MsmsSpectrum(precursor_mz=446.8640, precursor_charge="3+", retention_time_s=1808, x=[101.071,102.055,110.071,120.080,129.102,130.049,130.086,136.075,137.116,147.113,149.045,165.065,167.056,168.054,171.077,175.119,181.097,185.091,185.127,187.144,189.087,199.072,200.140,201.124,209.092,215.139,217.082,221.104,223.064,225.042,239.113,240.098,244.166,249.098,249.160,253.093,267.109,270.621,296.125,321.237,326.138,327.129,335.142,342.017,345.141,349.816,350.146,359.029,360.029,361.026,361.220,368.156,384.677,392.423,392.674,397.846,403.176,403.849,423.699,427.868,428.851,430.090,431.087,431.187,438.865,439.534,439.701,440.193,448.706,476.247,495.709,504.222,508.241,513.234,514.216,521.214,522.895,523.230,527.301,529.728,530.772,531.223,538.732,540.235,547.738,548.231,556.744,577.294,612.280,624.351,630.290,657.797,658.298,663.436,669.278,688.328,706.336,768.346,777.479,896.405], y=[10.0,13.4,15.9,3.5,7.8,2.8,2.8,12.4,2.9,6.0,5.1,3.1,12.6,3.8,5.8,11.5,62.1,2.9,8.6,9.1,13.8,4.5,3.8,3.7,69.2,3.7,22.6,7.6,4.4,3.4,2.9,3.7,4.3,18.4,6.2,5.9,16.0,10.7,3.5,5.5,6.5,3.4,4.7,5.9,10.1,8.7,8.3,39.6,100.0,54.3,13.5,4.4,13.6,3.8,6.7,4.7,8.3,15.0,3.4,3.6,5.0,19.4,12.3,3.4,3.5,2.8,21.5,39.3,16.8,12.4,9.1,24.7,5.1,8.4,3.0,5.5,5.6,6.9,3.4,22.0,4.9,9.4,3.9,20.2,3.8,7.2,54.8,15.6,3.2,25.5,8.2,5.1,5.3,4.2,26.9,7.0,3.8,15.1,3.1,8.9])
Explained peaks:
101.07,Q immonium
102.06,a1
110.07,H immonium
175.12,y1
209.09,b2-18
270.62,y3^2
296.13,b3-18
326.14,y4-18^2
327.13,internal SEQ-18
335.14,y4^2
345.14,internal SEQ
384.68,y5^2
403.18,y2
403.85,y9^3
439.70,y6-18^2
440.19,y6-17^2
448.71,y6^2
504.22,y7-18^2
540.24,y3
547.74,y8-18^2
548.23,y8-17^2
556.74,y8^2
669.28,y4
768.35,y5
896.41,y6
Candidate peptides: {"EPSEQVEHC(+125.05)R": "99%"}
PTMs: N-ethylmaleimide on C9 | Chemical formula: C54H83N17O21S | Monoisotopic mass: 1337.5670 Da | Precursor error: +2.4 ppm | Matched intensity: 36% | Neutral mass: 1337.570 Da

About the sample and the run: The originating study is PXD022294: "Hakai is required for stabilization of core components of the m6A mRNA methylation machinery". Material from Drosophila melanogaster was analysed. Sample details: strain: S2R+; material: cells; silac mix: Hakai knockdown (heavy) vs lacZ control knockdown (light), forward. Cleavage enzyme: trypsin. For these measurements the instrument was Q Exactive Plus and fragmentation was done by HCD.